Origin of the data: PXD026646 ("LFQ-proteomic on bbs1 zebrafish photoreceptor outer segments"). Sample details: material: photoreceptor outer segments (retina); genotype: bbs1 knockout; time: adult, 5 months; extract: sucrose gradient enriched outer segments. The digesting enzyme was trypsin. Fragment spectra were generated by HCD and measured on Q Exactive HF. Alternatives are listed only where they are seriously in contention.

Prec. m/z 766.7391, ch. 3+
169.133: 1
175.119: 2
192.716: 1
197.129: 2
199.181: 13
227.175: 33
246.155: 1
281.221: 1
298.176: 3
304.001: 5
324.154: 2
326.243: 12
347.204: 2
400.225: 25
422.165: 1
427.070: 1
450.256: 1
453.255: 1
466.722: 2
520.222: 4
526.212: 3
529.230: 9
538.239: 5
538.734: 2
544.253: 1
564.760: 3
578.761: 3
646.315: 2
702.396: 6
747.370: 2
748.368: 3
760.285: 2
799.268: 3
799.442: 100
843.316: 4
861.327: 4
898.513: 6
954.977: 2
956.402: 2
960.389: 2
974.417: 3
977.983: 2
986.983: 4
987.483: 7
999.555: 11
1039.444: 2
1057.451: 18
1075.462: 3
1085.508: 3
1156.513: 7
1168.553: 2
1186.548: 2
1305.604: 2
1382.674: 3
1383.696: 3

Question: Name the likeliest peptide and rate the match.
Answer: {"IIVPPESDSM[Oxidation]TLTVPGANLTAR": "99%"}

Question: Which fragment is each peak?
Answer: {"799.442": "y8+", "227.175": "b2+", "400.225": "y8++", "199.181": "a2+", "326.243": "b3+", "999.555": "y10+", "987.483": "y19++ isotope", "898.513": "y9+", "702.396": "y7+", "986.983": "y19++", "1382.674": "b13-H2O+", "526.212": "int PPESD", "1085.508": "b10+", "298.176": "int TVP", "197.129": "int VP", "1168.553": "b11-H2O+", "175.119": "y1+", "977.983": "y19-H2O++", "347.204": "y3+", "324.154": "int PPE", "246.155": "y2+", "169.133": "int VP-CO"}

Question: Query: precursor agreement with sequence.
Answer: The theoretical m/z is 766.7385, which gives an error of +0.8 ppm.

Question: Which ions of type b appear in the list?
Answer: b2, b3 and b10.